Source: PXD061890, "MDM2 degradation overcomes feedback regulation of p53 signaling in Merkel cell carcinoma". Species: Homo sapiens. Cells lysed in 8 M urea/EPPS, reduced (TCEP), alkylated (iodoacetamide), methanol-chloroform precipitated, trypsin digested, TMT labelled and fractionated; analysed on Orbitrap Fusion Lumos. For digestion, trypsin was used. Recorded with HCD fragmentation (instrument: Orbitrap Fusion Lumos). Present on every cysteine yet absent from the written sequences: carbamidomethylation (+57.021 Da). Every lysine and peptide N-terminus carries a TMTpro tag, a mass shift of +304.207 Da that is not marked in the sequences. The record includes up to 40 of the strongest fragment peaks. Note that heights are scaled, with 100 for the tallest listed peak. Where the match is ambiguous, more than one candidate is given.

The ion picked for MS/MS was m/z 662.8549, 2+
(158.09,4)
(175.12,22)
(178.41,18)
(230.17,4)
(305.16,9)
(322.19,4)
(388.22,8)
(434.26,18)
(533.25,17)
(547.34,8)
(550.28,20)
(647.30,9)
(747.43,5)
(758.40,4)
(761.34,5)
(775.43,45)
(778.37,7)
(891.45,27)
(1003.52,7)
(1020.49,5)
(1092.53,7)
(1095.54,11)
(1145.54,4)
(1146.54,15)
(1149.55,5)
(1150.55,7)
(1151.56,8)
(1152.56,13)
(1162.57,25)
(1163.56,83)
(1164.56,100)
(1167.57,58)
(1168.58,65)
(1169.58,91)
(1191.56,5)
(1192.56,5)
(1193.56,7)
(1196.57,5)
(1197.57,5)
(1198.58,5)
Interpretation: EINNPMFR, probability 0.99
Molecular formula: C52[13C]7H94N14[15N]2O16S | Monoisotopic mass: 1323.6930 Da | Error: +1.7 ppm | Share of listed intensity explained: 27% | Cleavages seen: 5 of 7 | Source protein: U2 snRNP-associated SURP motif-containing protein (U2SURP, O15042) | Location: 453-460 | Species: Homo sapiens | Neutral mass: 1323.695 Da | Order not shown by the fragments: P5-M6
Explained peaks:
158.09 y1-NH3
175.12 y1
305.16 y2-NH3
322.19 y2
434.26 b1
533.25 y4-NH3
547.34 b2
550.28 y4
647.30 y5-NH3
747.43 a4
758.40 b4-NH3
761.34 y6-NH3
775.43 b4
778.37 y6
891.45 y7
1003.52 b6